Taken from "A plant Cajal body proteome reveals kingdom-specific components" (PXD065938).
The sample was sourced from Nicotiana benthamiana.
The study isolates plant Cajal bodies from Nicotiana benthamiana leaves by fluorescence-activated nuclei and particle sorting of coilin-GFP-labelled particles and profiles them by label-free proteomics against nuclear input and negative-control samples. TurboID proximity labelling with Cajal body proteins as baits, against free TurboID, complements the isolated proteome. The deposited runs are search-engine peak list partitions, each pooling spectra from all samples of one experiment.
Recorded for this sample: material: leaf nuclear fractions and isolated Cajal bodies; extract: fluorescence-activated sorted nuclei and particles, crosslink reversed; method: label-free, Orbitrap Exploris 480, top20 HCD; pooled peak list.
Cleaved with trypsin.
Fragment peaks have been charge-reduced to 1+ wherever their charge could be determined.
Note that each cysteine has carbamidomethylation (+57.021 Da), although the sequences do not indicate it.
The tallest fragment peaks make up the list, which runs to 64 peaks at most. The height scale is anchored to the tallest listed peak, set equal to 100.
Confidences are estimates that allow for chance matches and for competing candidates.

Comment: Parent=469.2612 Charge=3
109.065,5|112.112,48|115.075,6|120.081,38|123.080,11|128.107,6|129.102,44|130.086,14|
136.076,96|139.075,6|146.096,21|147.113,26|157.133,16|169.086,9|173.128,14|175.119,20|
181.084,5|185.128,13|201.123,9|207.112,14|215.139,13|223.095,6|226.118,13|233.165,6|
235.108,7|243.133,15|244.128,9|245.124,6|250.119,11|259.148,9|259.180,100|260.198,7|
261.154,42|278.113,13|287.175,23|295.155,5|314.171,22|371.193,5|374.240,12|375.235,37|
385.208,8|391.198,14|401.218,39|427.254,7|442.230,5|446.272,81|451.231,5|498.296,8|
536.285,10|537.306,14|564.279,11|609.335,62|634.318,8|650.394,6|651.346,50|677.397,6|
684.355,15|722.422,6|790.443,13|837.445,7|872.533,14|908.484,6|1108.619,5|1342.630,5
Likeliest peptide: LEALAADLYALSR (99%)
Mods: none
Theoretical neutral mass: 1404.7613 Da
Mass error: +0.3 ppm
Intensity explained: 35%
Cleavages seen: 10 of 12
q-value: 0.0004
Observed mass: 1404.762 Da
Interpreted peaks: 136.076 [Imm-Y]; 175.119 [y1]; 215.139 [a2]; 243.133 [b2]; 245.124 [y2-NH3]; 314.171 [b3]; 371.193 [int. LAAD]; 375.235 [y3]; 385.208 [int. EALA]; 427.254 [b4]; 446.272 [y4]; 498.296 [b5]; 609.335 [y5]; 684.355 [b7]; 722.422 [y6]; 837.445 [y7]; 908.484 [y8]